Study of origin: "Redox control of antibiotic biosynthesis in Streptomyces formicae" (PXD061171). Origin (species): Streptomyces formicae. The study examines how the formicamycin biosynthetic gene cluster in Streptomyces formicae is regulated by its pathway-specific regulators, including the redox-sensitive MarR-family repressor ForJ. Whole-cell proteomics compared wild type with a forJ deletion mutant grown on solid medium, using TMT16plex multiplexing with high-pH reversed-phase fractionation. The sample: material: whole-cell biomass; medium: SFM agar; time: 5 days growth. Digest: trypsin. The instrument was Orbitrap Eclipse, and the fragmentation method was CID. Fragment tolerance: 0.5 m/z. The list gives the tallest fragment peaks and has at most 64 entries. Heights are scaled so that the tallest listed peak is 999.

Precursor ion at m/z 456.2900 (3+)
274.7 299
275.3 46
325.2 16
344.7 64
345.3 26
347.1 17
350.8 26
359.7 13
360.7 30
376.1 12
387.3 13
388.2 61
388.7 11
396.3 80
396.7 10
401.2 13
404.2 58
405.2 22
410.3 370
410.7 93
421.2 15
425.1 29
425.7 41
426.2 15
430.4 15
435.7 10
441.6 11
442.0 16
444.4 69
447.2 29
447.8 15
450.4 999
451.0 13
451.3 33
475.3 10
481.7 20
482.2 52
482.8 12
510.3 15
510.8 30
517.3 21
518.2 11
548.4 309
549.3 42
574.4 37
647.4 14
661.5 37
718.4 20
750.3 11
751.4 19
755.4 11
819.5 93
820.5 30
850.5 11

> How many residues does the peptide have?
Its length is 8 residues.

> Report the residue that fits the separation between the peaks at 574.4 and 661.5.
A gap of 87.1 fits serine (S), residue mass 87.0.

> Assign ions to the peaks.
y2: 548.4
y2 2+: 274.7
b3: 574.4
b4: 661.5
b5: 718.4
b6: 819.5
b6 2+: 410.3
b5-H2O 2+: 350.8
parent-H2O 3+: 450.4
y2 13C: 549.3
b6 13C: 820.5

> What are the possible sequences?
[+304.2071]-AVVSGTPK[+304.2071], probability 0.99

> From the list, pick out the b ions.
b3, b4, b5 and b6.

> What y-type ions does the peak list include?
y2.

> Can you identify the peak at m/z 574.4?
m/z 574.4 = b3; the first 3 residues (AVV), charge 1+.